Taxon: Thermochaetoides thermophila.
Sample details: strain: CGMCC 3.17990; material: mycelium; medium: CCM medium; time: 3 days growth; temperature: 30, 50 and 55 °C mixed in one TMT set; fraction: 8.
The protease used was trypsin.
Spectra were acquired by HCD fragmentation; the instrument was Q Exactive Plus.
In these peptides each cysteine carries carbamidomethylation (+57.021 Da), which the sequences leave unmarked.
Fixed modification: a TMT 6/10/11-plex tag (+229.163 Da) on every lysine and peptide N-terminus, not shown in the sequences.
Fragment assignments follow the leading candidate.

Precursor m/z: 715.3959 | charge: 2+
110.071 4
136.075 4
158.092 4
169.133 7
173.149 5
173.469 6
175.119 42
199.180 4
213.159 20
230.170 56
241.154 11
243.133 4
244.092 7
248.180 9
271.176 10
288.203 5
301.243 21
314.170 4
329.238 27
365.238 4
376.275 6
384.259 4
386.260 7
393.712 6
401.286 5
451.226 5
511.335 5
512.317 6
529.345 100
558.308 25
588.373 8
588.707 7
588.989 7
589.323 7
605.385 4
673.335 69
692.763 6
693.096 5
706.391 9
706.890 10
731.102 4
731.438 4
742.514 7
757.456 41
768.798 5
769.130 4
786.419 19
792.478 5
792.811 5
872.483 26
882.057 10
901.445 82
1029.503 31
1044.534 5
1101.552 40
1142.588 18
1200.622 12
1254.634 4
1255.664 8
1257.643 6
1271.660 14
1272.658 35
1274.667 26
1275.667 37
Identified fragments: 175.119 y1, 288.203 y2, 401.286 y3, 529.345 y4, 757.456 y6, 872.483 y7, 1044.534 y9, 1101.552 y10, 329.238 b1, 386.260 b2, 558.308 b4, 673.335 b5, 786.419 b6, 901.445 b7, 1029.503 b8, 1142.588 b9, 1255.664 b10, 158.092 y1-17, 271.176 y2-17, 384.259 y3-17, 511.335 y4-18, 512.317 y4-17, 301.243 a1, 706.391 p-18^2, 244.092 int(DQ), 230.170 whole tag, 706.890 p-18^2 isotope
Putative peptide: VGGDDIDQLIR
Confidence in the match: 0.99
Competing matches: none
Mods: only the fixed ones
Calculated monoisotopic mass: 1428.7775 Da
Precursor mass error: -0.2 ppm
Intensity explained: 68%
From protein: Zinc finger domain-containing protein (CTHT_0018200, G0S2R6)
Residues: 273-283
Order taken from the database: G3-D4